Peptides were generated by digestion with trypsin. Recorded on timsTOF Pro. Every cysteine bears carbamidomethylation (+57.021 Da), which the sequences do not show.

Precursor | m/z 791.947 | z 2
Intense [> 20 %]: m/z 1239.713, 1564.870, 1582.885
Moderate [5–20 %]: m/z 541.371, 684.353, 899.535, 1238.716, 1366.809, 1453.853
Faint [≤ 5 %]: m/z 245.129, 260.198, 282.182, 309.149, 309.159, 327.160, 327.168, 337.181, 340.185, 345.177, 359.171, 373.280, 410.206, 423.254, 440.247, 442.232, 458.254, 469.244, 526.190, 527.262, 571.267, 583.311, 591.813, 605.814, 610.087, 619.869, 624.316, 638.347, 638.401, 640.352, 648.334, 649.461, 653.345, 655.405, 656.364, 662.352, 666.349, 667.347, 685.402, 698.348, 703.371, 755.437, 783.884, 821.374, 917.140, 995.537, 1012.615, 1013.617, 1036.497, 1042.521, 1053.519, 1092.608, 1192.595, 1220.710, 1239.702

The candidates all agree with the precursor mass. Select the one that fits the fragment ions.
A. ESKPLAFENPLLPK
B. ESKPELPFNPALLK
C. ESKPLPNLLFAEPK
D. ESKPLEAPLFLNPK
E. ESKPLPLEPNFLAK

Answer: B

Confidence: 0.99
Peaks accounted for: 1582.885 -> p, 899.535 -> y8, 684.353 -> b6, 1366.809 -> y12, 1238.716 -> y11, 541.371 -> y5, 1453.853 -> y13, 1192.595 -> b11-H2O, 666.349 -> b6-H2O, 655.405 -> y6, 619.869 -> y11++, 345.177 -> b3, 340.185 -> internal PEL, 327.168 -> b3-H2O, 662.352 -> b12++, 1012.615 -> y9, 1013.617 -> y9 iso1, 373.280 -> y3, 571.267 -> b5, 442.232 -> b4, 653.345 -> b12-H2O++, 698.348 -> internal PELPFN, 260.198 -> y2, 359.171 -> internal PFN, 282.182 -> internal PAL, 1220.710 -> y11-H2O, 605.814 -> b11++, 656.364 -> a6, 527.262 -> internal PFNPA, 1042.521 -> b9